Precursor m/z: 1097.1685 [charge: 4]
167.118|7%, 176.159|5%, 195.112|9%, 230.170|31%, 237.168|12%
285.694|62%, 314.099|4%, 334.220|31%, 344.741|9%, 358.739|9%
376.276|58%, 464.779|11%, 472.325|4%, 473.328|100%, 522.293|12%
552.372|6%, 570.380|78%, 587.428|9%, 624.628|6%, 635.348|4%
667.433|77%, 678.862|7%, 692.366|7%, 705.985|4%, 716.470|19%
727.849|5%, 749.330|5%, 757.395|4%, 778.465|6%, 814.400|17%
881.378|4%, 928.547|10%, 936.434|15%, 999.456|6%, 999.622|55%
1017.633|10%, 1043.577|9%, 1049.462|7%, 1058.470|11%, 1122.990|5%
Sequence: [TMT6plex]-K[TMT6plex]EPDDS[Phospho]RDEDEDEDES[Phospho]S[Phospho]EEDS[Phospho]EDEEPPPK[TMT6plex] (confidence 0.90)
PTMs: a TMT 6/10/11-plex tag on the N-terminus, a TMT 6/10/11-plex tag on K1, phosphorylation on S6, phosphorylation on S16, phosphorylation on S17, phosphorylation on S21 and a TMT 6/10/11-plex tag on K29
Theoretical neutral mass: 4384.6364 Da
Precursor mass error: +1.9 ppm
Backbone bonds with an ion: 8 of 28
Protein: Heterochromatin protein 1-binding protein 3 (HP1BP3, Q5SSJ5)
Measured neutral mass: 4384.645 Da
Order not shown by the fragments: P3-D4, S6-E25
Assigned peaks: 473.328 -> y2, 570.380 -> y3, 667.433 -> y4, 285.694 -> y3++, 376.276 -> y1, 334.220 -> y4++, 230.170 -> cleaved tag, 716.470 -> b2, 814.400 -> b10-H3PO4++, 936.434 -> b12-H3PO4++, 522.293 -> b5++, 237.168 -> y2++, 1058.470 -> b14-H3PO4++, 464.779 -> b4++, 928.547 -> b4, 358.739 -> b2++, 1043.577 -> b5, 587.428 -> b1, 195.112 -> PP internal, 692.366 -> b8-H3PO4++, 167.118 -> PP-CO internal, 552.372 -> y3-H2O, 778.465 -> y5-H2O, 1122.990 -> b15-H3PO4++

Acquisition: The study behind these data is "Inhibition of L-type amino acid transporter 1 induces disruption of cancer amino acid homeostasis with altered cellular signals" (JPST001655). Sample species: Homo sapiens. Experimental condition: material: biliary tract cancer cells; strain: KKU-100; time: 30 min; extract: Fe(III)-IMAC phosphopeptide enrichment. The proteins had been digested by trypsin. The spectra were recorded on Q Exactive.